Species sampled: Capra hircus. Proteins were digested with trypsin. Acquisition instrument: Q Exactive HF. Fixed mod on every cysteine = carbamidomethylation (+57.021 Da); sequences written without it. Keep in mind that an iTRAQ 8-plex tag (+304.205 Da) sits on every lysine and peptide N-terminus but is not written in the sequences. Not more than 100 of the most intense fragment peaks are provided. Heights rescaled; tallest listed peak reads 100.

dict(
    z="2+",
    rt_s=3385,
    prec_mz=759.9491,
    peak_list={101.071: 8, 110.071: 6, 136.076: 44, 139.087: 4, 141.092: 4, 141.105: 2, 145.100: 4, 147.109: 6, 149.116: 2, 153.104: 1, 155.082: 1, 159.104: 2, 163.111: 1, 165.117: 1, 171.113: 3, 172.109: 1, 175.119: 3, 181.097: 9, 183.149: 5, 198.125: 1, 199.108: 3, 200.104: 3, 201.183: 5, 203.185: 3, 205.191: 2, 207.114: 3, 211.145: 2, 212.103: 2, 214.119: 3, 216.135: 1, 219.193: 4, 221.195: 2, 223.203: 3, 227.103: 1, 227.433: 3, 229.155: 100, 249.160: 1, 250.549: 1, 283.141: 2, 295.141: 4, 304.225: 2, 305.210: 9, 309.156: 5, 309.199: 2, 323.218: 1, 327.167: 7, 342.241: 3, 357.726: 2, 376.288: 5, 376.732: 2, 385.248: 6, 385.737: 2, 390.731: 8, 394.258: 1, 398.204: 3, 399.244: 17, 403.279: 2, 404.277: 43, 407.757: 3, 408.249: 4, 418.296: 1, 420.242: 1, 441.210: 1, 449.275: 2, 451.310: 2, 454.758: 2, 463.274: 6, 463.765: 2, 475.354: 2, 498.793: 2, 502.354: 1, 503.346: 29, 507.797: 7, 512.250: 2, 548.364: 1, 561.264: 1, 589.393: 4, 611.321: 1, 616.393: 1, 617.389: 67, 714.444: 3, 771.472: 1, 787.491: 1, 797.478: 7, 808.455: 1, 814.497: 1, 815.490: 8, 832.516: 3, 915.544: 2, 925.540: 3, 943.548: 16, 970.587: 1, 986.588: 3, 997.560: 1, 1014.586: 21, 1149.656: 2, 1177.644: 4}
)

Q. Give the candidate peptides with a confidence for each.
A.
- VVNPTQAYLPL	90%

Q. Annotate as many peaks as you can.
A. [(229.155, "y2"), (342.241, "y3"), (404.277, "b1"), (503.346, "b2"), (617.389, "b3"), (714.444, "b4"), (815.490, "b5"), (943.548, "b6"), (1014.586, "b7"), (1177.644, "b8"), (211.145, "y2-H2O"), (797.478, "b5-H2O"), (925.540, "b6-H2O"), (997.560, "b7-NH3"), (376.288, "a1"), (475.354, "a2"), (589.393, "a3"), (787.491, "a5"), (986.588, "a7"), (1149.656, "a8"), (171.113, "int(PT-CO)"), (172.109, "int(QA-CO)"), (181.097, "int(PT-H2O)"), (199.108, "int(PT)"), (200.104, "int(QA)"), (212.103, "int(NP)"), (214.119, "int(VN)"), (309.156, "int(PTQ-H2O)"), (327.167, "int(PTQ)"), (398.204, "int(PTQA)"), (441.210, "int(NPTQ)"), (561.264, "int(PTQAY)"), (101.071, "immonium Q"), (136.076, "immonium Y"), (305.210, "whole tag")]